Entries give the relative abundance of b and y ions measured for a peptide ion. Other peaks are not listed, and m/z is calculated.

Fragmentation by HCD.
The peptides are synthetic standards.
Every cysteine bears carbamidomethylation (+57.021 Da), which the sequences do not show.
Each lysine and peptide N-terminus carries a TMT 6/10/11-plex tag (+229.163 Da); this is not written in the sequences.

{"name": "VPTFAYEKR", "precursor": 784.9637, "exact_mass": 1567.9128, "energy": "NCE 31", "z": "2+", "Mz": [175.119, 329.239, 527.339, 532.377, 620.848, 674.407, 697.908, 745.445, 824.483, 895.520, 908.508, 1037.551, 1042.588, 1143.636, 1240.689, 1394.808], "y": [60, 889, 20, 140, 280, 20, 20, 20, 20, 30, 10, 70, 20, 20, 999, 30], "label": ["y1", "b1", "b3", "y2", "y8^2", "b4", "b8^2", "b5", "y4", "y5", "b6", "b7", "y6", "y7", "y8", "b8"]}

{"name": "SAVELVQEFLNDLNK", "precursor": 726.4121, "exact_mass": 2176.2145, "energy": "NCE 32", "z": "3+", "Mz": [376.276, 487.308, 490.319, 603.403, 616.350, 718.430, 729.434, 828.503, 832.473, 945.557, 956.561, 1085.604, 1092.625, 1221.668, 1232.672, 1345.756], "y": [420, 110, 779, 390, 490, 330, 999, 829, 649, 230, 240, 310, 100, 60, 110, 40], "label": ["y1", "b3", "y2", "y3", "b4", "y4", "b5", "b6", "y5", "y6", "b7", "b8", "y7", "y8", "b9", "b10"]}

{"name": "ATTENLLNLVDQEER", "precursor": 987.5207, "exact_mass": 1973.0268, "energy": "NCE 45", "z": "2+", "Mz": [175.119, 301.207, 304.162, 402.255, 433.204, 503.303, 561.263, 632.345, 676.290, 746.388, 775.358, 859.472, 888.442, 972.556, 1002.485, 1086.599, 1115.569, 1228.653, 1342.696], "y": [929, 699, 659, 400, 80, 260, 699, 569, 90, 999, 40, 330, 50, 80, 30, 60, 30, 20, 20], "label": ["y1", "b1", "y2", "b2", "y3", "b3", "y4", "b4", "y5", "b5", "y6", "b6", "y7", "b7", "y8", "b8", "y9", "y10", "y11"]}

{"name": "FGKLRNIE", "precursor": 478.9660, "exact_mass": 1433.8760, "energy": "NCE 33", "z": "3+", "Mz": [396.263, 452.805], "y": [999, 999], "label": ["b3^2", "b4^2"]}

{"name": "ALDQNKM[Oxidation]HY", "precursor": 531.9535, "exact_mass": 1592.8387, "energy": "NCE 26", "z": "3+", "Mz": [182.081, 319.140, 414.291, 466.175, 529.318, 533.271, 564.843, 638.360, 657.377, 706.890, 771.420, 823.433], "y": [210, 350, 50, 100, 879, 480, 739, 999, 100, 140, 90, 60], "label": ["y1", "y2", "b2", "y3", "b3", "y6^2", "b6^2", "b7^2", "b4", "b8^2", "b5", "y4"]}